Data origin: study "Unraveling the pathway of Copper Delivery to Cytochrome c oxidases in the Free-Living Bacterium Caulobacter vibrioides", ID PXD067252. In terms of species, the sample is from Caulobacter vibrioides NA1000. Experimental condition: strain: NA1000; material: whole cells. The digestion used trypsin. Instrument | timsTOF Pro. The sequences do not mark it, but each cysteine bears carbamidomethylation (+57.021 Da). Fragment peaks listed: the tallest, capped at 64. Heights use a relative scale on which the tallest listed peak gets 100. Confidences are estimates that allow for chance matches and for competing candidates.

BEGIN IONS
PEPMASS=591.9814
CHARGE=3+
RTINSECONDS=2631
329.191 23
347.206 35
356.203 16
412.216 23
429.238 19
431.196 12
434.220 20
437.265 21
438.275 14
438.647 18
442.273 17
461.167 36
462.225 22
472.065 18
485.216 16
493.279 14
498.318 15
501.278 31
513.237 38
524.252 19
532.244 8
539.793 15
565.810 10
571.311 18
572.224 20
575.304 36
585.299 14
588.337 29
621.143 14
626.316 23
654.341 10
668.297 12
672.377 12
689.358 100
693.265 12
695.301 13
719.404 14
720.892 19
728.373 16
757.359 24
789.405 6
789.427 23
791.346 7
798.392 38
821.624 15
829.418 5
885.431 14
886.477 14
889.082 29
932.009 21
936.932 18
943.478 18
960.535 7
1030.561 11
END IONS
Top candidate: SGTADVLTALGVNIDATR - 0.90
Elemental formula: C74H128N22O28
Monoisotopic mass: 1772.9268 Da
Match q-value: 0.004
From protein: Anthranilate phosphoribosyltransferase (trpD, B8GWP8)
Protein positions: 120-137
Taxon: Caulobacter vibrioides
Measured neutral mass: 1772.922 Da
Residues whose order the peaks leave open: S1-L7, T8-V12, A16-R18
Peak identities: y3 +ATR (347.206), y4 +D (462.225), y5 +I (575.304), y6 +N (689.358), y11²⁺ (565.810), y3-H2O (329.191), y14-NH3²⁺ (720.892), b6-H2O (513.237), b7-H2O (626.316), b9-H2O (798.392)